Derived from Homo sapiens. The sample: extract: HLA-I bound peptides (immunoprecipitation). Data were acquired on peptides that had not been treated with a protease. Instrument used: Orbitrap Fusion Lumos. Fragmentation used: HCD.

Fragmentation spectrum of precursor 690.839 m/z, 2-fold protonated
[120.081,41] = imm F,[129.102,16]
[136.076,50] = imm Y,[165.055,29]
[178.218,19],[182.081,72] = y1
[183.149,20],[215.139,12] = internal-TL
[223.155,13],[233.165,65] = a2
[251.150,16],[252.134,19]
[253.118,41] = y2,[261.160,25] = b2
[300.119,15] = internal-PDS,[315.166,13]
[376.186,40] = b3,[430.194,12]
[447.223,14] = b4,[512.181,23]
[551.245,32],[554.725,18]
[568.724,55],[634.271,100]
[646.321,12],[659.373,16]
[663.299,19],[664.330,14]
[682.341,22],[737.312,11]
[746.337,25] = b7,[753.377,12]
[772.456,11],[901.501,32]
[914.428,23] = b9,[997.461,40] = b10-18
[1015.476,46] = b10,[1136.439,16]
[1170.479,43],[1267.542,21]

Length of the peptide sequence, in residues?
A total of 13 residues.

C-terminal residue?
Tyrosine, Y.

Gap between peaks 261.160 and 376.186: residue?
The spacing of 115.026 matches aspartate (D), whose residue mass is 115.027.

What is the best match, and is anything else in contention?
FIDAPDSPATLAY (99%)

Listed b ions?
b2, b3, b4, b7, b9 and b10.

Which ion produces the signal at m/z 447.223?
m/z 447.223 is identified as b4, representing the first 4 residues (FIDA), charge 1+.

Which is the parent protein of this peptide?
Cytosolic Fe-S cluster assembly factor NUBP1 (NUBP1, P53384), residues 284 to 296.

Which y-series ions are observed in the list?
y1 and y2.